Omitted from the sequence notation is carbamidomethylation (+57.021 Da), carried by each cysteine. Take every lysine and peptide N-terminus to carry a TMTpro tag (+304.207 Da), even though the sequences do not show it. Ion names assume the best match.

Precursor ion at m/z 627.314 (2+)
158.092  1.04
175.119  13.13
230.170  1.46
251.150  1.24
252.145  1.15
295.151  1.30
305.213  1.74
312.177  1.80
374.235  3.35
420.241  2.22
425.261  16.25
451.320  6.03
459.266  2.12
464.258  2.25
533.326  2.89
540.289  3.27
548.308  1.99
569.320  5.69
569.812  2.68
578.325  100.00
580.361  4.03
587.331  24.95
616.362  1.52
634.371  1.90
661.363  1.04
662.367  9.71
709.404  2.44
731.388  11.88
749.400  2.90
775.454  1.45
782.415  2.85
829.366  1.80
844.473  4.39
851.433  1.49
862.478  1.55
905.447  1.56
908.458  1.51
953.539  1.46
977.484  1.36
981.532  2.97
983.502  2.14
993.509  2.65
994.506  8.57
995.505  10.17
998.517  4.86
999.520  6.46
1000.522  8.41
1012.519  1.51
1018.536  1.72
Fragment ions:
175.119,y1
312.177,y2
425.261,y3
540.289,y4
782.415,y6
829.366,b4
158.092,y1-NH3
295.151,y2-NH3
616.362,b3-H3PO4
731.388,b4-H3PO4
844.473,b5-H3PO4
981.532,b6-H3PO4
578.325,p-H3PO4++
251.150,int. LH
305.213,tag ion
Suggested sequence: S[+79.9663]IEDLHR
How sure: very likely
Other contenders: S[+79.9663]LEDIHR - long shot
Leucine and isoleucine cannot be told apart here.
Chemical formula: C44[13C]7H86N13[15N]2O19P; Theoretical neutral mass: 1252.6138 Da; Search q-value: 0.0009

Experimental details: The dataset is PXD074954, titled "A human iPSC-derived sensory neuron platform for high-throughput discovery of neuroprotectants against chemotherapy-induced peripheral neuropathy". The sample under study is from Homo sapiens. Experimental condition: run type: fraction series; extract: Fe-NTA phosphopeptide enrichment; fraction: 8. Protein cleavage by trypsin. MS instrument: Orbitrap Ascend | fragmentation: HCD.